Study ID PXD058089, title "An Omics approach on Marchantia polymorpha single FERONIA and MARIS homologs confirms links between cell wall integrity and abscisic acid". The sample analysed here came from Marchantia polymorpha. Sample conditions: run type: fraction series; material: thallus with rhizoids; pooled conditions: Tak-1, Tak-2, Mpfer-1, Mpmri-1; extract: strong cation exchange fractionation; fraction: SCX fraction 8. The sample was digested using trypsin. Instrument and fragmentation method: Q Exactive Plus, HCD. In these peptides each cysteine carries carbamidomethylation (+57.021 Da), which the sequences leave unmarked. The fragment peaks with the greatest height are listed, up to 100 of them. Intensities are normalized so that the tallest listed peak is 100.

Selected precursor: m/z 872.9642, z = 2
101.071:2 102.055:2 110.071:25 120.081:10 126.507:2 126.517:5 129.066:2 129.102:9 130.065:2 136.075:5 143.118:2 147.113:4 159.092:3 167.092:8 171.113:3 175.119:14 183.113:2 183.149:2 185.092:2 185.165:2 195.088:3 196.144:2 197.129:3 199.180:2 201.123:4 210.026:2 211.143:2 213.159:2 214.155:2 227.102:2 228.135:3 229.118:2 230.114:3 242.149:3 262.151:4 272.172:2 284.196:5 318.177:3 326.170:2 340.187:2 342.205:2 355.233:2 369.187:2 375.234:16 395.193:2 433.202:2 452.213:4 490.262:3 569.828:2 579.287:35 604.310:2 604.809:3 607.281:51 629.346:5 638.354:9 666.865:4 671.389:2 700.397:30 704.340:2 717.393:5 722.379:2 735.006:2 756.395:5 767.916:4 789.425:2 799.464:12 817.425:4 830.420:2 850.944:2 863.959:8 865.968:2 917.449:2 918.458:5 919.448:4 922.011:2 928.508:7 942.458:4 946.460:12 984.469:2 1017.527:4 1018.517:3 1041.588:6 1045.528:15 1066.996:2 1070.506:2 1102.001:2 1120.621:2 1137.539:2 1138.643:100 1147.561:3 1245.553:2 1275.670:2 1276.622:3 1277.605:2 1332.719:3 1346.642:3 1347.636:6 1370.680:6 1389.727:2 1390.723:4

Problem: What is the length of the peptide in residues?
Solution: The peptide has 16 residues.

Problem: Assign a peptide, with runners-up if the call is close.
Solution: {"(-17.03)-QVTTGHPLEVPIDISR": "99%"}

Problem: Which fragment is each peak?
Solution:
y1 +R	175.119
y2 +S	262.151
y3 +I	375.234
y4 +D	490.262
y6 +PI	700.397
y7 +V	799.464
y8 +E	928.508
y9 +L	1041.588
y10 +P	1138.643
y10^2+	569.828
y11^2+ +H	638.354
y12 +G	1332.719
y12^2+	666.865
y13^2+ +T	717.393
y14^2+ +T	767.916
b6	607.281
b7 +P	704.340
b8 +L	817.425
b9 +E	946.460
b10 +V	1045.528
b13 +PID	1370.680
y11-18^2+	629.346
b4-18	395.193
b5-18	452.213
a2	183.113
a6	579.287
a8	789.425
a10	1017.527
precursor-18^2+	863.959
internal-GH-28	167.092
internal-PL-28	183.149
internal-GH	195.088
internal-VP	197.129
internal-VT	201.123
internal-PL	211.143
internal-EV	229.118
internal-EVP	326.170
internal-PLE	340.187
immonium Q	101.071
immonium E	102.055
immonium H	110.071